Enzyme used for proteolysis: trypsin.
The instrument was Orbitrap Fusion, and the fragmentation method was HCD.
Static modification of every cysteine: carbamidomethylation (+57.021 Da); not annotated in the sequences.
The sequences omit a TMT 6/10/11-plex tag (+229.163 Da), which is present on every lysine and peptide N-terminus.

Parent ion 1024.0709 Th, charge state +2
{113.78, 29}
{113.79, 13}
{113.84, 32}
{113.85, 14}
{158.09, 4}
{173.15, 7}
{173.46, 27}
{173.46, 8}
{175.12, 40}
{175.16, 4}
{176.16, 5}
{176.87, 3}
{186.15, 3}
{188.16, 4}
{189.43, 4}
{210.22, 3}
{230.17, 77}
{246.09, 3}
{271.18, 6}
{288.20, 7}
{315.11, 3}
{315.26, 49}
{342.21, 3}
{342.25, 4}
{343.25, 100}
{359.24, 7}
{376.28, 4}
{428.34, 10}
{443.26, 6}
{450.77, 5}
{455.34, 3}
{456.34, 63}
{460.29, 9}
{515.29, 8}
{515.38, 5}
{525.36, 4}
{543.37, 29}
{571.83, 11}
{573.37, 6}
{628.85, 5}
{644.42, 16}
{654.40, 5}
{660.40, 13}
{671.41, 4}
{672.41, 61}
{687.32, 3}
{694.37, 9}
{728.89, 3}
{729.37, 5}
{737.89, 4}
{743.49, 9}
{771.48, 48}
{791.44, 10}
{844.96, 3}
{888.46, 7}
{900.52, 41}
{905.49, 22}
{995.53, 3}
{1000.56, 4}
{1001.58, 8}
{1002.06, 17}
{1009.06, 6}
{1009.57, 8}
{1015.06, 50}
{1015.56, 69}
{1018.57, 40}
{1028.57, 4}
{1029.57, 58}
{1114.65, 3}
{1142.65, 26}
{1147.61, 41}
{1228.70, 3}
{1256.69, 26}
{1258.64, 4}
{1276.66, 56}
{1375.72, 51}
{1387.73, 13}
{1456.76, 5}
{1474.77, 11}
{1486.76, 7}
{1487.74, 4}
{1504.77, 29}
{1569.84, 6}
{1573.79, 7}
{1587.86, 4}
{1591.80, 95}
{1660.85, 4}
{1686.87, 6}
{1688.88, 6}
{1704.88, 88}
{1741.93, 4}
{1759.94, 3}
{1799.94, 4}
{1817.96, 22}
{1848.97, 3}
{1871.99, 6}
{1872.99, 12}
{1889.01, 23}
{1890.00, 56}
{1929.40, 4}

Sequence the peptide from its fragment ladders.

At charge 2+, a precursor m/z of 1024.0709 gives a neutral mass of 2046.127 Da.

y fragments, read from the C-terminus, starting with one water and one proton (19.018):
y1 175.12: +156.10 = R
y2 288.20: +113.08 = L/I
y3 359.24: +71.04 = A
y4 460.29: +101.05 = T
y5 573.37: +113.08 = L/I
y6 660.40: +87.03 = S
y7 791.44: +131.04 = M
y8 905.49: +114.05 = N
y9 1018.57: +113.08 = L/I
y10 1147.61: +129.04 = E
y11 1276.66: +129.05 = E
y12 1375.72: +99.06 = V
y13 1504.77: +129.05 = E
y14 1591.80: +87.03 = S
y15 1704.88: +113.08 = L/I
How far from the last y ion to MH+? 342.25 = L/I with the terminal +229.16

b ions: N-terminus first, starting mass one proton (1.007):
b1 343.25: +342.24 = L/I with the terminal +229.16
b2 456.34: +113.09 = L/I
b3 543.37: +87.03 = S
b4 672.41: +129.04 = E
b5 771.48: +99.07 = V
b6 900.52: +129.04 = E
b7 1029.57: +129.05 = E
b8 1142.65: +113.08 = L/I
b9 1256.69: +114.04 = N
b10 1387.73: +131.04 = M
b11 1474.77: +87.04 = S
b12 1587.86: +113.09 = L/I
b14 1759.94: +172.08 = possibly A + T
Gap between the last b ion and the whole peptide (MH+, less water): 269.18 = possibly L/I + R

Matched to LLSEVEELNMSLTALR, 2046.123 Da calc. The steps do not tell L from I, so the letters chosen there are not shown by the ladders.

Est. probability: 0.99
Assigned peaks: 158.09: y1-NH3; 175.12: y1; 230.17: cleaved tag; 246.09: internal NM; 271.18: y2-NH3; 288.20: y2; 315.26: a1; 342.21: y3-NH3; 343.25: b1; 359.24: y3; 428.34: a2; 443.26: y4-NH3; 456.34: b2; 460.29: y4; 515.38: a3; 525.36: b3-H2O; 543.37: b3; 573.37: y5; 644.42: a4; 654.40: b4-H2O; 660.40: y6; 672.41: b4; 743.49: a5; 771.48: b5; 791.44: y7; 888.46: y8-NH3; 900.52: b6; 905.49: y8; 1000.56: y9-H2O; 1001.58: a7; 1015.06: prec-H2O++; 1015.56: prec-NH3++; 1018.57: y9; 1029.57: b7; 1114.65: a8; 1142.65: b8; 1147.61: y10; 1228.70: a9; 1256.69: b9; 1258.64: y11-H2O; 1276.66: y11; 1375.72: y12; 1387.73: b10; 1456.76: b11-H2O; 1474.77: b11; 1486.76: y13-H2O; 1487.74: y13-NH3; 1504.77: y13; 1569.84: b12-H2O; 1573.79: y14-H2O; 1587.86: b12; 1591.80: y14; 1686.87: y15-H2O; 1688.88: b13; 1704.88: y15; 1741.93: b14-H2O; 1759.94: b14